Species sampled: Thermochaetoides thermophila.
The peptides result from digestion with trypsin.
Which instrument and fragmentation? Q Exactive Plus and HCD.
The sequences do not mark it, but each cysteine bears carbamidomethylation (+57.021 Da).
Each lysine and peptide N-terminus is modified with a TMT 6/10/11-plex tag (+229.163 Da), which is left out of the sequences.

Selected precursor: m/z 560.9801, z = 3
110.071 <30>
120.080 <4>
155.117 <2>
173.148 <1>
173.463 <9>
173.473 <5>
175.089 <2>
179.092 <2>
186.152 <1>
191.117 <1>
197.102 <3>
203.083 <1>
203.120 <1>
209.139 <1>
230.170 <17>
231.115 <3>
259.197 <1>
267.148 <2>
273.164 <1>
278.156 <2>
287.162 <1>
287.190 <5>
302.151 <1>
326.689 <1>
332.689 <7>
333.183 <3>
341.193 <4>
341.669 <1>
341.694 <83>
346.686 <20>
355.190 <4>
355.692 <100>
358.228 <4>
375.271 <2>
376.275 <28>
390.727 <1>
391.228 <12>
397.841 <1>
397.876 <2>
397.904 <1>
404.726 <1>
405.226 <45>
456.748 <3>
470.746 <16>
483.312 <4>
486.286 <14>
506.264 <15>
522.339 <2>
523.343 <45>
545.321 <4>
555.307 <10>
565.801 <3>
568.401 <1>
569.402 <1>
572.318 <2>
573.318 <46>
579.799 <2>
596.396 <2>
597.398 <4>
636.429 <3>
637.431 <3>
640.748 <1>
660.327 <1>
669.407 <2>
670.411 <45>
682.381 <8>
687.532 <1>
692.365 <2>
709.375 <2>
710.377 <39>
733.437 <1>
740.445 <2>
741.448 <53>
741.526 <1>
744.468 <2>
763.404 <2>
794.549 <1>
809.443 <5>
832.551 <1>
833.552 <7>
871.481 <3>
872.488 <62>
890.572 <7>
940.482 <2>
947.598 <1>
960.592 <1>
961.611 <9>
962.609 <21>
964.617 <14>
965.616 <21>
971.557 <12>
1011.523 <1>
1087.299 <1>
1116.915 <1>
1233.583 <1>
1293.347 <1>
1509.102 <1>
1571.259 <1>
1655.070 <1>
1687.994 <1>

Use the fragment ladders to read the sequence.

The precursor has m/z 560.9801 and charge 3+, which gives a neutral mass of 1679.918 Da.

y ladder, starting at 19.018 for water plus a proton, read from the C-terminus:
y1 376.275: +357.257 = K(+229.16)
y2 523.343: +147.068 = F
y3 670.411: +147.068 = F
y4 741.448: +71.037 = A
y5 872.488: +131.040 = M
y6 971.557: +99.069 = V
Going from the last y ion to the whole peptide (MH+): 709.37 = a gap (residues unknown)

Stepping through the b ions from the N-terminus, beginning from a proton (1.007):
b1 358.228: +357.221 = Q with the terminal +229.16
b2 486.286: +128.058 = Q
b3 573.318: +87.032 = S
b4 710.377: +137.059 = H
b5 809.443: +99.066 = V
b6 940.482: +131.039 = M
b7 1011.523: +71.041 = A
Remaining mass between the last b ion and MH+ - H2O: 651.39 = a gap (residues unknown)

With a calculated mass of 1679.922 Da, QQSHVMAFFK is the matched peptide.

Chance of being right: 99%
Matched peaks: 376.275 (y1) | 523.343 (y2) | 670.411 (y3) | 741.448 (y4) | 872.488 (y5) | 971.557 (y6) | 358.228 (b1) | 486.286 (b2) | 573.318 (b3) | 710.377 (b4) | 355.692 (b4++) | 809.443 (b5) | 405.226 (b5++) | 940.482 (b6) | 470.746 (b6++) | 1011.523 (b7) | 506.264 (b7++) | 579.799 (b8++) | 692.365 (b4-H2O) | 346.686 (b4-H2O++) | 545.321 (a3) | 682.381 (a4) | 555.307 (precursor-NH3+++) | 175.089 (int(MA-CO)) | 203.083 (int(MA)) | 203.120 (int(VM-CO)) | 231.115 (int(VM)) | 302.151 (int(VMA)) | 110.071 (imm(H)) | 120.080 (imm(F)) | 230.170 (tag ion)